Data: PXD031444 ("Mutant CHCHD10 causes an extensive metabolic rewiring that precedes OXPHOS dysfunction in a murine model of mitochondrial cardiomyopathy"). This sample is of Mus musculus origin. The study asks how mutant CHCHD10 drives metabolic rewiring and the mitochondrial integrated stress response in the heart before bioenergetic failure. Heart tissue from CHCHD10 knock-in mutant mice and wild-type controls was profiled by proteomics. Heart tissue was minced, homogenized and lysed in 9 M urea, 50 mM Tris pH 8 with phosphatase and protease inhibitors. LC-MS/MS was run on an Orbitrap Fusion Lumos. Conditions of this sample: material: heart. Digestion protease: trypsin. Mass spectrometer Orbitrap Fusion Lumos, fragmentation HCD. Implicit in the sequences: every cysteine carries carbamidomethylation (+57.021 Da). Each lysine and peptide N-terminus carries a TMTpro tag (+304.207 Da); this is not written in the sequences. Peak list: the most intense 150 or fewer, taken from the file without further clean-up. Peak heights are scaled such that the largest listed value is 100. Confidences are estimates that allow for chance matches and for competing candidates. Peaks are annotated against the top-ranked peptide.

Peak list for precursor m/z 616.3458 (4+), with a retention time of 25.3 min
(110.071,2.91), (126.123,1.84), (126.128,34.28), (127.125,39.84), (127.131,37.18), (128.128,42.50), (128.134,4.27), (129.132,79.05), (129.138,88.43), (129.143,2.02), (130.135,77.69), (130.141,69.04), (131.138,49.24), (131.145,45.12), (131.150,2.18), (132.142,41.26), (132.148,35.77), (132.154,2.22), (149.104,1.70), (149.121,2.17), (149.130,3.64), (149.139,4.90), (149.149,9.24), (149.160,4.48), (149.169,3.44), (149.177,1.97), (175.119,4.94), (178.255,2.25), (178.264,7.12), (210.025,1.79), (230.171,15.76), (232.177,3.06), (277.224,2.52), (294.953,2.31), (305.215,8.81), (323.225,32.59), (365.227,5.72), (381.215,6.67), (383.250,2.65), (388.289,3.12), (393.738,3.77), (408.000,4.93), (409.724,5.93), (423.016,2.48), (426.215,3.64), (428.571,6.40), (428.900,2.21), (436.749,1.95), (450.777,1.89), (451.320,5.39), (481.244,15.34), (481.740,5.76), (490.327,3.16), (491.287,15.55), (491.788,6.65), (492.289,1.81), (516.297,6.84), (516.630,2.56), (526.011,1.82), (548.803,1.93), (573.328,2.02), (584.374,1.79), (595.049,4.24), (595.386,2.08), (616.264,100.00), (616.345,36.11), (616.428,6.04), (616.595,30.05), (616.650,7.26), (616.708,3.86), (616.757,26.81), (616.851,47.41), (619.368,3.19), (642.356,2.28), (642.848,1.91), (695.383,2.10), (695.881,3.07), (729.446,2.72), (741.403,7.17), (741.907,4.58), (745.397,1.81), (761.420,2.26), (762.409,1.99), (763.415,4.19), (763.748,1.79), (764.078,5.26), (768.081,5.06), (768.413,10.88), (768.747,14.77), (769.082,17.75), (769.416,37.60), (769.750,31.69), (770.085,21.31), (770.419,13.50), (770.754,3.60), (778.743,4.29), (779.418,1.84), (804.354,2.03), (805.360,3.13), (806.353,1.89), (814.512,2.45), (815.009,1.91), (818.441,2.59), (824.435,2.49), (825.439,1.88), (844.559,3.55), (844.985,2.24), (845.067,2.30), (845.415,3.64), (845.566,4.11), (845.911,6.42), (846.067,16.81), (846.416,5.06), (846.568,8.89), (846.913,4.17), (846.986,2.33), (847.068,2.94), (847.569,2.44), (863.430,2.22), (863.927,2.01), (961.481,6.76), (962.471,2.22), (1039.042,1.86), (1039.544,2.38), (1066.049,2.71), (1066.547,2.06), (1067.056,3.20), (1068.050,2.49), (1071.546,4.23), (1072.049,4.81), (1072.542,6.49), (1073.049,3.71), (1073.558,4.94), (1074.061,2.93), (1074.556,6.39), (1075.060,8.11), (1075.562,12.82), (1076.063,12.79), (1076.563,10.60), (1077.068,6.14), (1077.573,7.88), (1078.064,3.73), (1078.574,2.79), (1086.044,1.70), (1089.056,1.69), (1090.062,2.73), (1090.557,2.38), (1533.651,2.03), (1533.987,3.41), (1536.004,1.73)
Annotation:
126.123  tag reporter
126.128  tag reporter
127.125  tag reporter
127.131  tag reporter
128.128  tag reporter
128.134  tag reporter
129.132  tag reporter
129.138  tag reporter
129.143  tag reporter
130.135  tag reporter
130.141  tag reporter
131.138  tag reporter
131.145  tag reporter
131.150  tag reporter
132.142  tag reporter
132.148  tag reporter
132.154  tag reporter
175.119  y1
305.215  cleaved tag
383.250  y4 2+
490.327  b3 2+
491.287  y6 2+
491.788  y6 2+ 13C
492.289  y6 2+ 13C2
548.803  y7 2+
616.345  prec 4+
616.595  prec 4+ 13C
619.368  b5 2+
741.403  b7 2+
741.907  b7 2+ 13C
763.415  b12 3+
763.748  b12 3+ 13C
863.430  y12 2+
863.927  y12 2+ 13C
Proposed sequence: KLEEEEDSETKGR 0.90
Modifications: only the fixed ones; Explained intensity: 50%; Source protein: Vacuolar protein sorting-associated protein 33B (Vps33b, P59016); Residues: 209-221; Order taken from the database: L2-E3, S8-E9, T10-G12